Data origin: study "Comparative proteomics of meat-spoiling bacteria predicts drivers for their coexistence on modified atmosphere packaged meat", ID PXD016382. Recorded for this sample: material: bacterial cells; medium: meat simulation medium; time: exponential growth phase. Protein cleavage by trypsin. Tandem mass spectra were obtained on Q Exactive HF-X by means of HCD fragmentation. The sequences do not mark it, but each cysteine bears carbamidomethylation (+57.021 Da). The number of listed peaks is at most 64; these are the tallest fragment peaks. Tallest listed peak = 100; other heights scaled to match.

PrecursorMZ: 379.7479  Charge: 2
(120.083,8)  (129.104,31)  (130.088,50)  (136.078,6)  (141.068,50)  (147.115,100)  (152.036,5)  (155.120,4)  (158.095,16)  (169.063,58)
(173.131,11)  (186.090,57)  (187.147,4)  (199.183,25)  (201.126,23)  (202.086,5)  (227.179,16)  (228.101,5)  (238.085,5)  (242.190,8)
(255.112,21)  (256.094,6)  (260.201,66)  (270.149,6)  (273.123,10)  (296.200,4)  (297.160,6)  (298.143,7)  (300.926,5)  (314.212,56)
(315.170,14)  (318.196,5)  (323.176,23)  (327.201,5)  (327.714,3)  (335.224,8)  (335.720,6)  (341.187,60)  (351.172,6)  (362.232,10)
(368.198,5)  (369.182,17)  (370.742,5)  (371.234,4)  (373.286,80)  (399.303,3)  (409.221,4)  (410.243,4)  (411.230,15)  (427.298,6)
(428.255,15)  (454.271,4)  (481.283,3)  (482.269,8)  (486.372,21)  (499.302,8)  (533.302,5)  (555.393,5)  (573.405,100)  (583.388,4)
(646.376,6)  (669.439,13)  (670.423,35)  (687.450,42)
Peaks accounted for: y1 +K (147.115) | y2 +I (260.201) | y3 +L (373.286) | y4 +I (486.372) | y5 +S (573.405) | y6 +N (687.450) | b2 +AN (186.090) | b3 +S (273.123) | y1-H2O (129.104) | y1-NH3 (130.088) | y2-H2O (242.190) | y5-H2O (555.393) | y6-H2O (669.439) | y6-NH3 (670.423) | y6-H2O++ (335.224) | b2-NH3 (169.063) | b3-H2O (255.112) | b3-NH3 (256.094) | b4-H2O (368.198) | b4-NH3 (369.182) | b5-H2O (481.283) | b5-NH3 (482.269) | a2 (158.095) | precursor-H2O++ (370.742) | precursor-NH3++ (371.234) | SI-CO internal (173.131) | IL-CO internal (199.183) | SI internal (201.126) | NS internal (202.086) | IL internal (227.179) | SIL-H2O internal (296.200) | NSI-H2O internal (297.160) | SIL internal (314.212) | NSI internal (315.170) | SILI internal (427.298) | NSIL internal (428.255)
Putative peptide: ANSILIK - confident
Chemical formula: C34H63N9O10; Calculated mass: 757.4698 Da; Explained intensity: 77%; Cleavages seen: 6 of 6; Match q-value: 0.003; Measured neutral mass: 757.481 Da; Order not fixed by the main ion series: none